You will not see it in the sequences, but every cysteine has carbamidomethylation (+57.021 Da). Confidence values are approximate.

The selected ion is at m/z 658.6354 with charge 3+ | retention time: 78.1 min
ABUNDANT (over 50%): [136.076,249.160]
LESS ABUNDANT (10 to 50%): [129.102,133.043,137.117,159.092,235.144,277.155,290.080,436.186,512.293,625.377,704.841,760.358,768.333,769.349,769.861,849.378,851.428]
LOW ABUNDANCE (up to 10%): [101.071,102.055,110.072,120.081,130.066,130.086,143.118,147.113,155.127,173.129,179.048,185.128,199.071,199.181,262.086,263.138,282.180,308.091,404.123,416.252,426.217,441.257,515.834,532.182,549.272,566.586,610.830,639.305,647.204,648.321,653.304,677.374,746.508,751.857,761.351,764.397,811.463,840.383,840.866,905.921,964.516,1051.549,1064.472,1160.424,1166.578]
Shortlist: {"YICENQDSISSKLKEC": "99%"}
Formula: C81H132N22O31S2; Calculated monoisotopic mass: 1972.8870 Da; Intensity explained: 63%; Taxon: Homo sapiens; Observed mass: 1972.884 Da
Peak assignments: y1 +C at 179.05, y2 +E at 308.09, y3 +K at 436.19, y4 +L at 549.27, y6 +SK at 764.40, y7 +S at 851.43, y7(2+) at 426.22, y8 +I at 964.52, y9 +S at 1051.55, y10 +D at 1166.58, y12(2+) +NQ at 704.84, y14(2+) +CE at 849.38, y14(3+) at 566.59, y15(2+) +I at 905.92, b2 +YI at 277.16, b13(2+) at 769.86, y2-18 at 290.08, y11-17(2+) at 639.31, y13-18(2+) at 760.36, y14-18(2+) at 840.38, y14-17(2+) at 840.87, b13-17(2+) at 761.35, a2 at 249.16, internal CEN at 404.12, internal ISSK at 416.25, internal CENQ at 532.18, Q immonium at 101.07, E immonium at 102.06, C(cam) immonium at 133.04, Y immonium at 136.08

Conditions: This one is from Homo sapiens. Sample conditions: material: FFPE prostate tissue; extract: whole cell protein extract; method: super-SILAC spike-in, SAX fractionation, Q Exactive. Spectra were acquired by HCD fragmentation.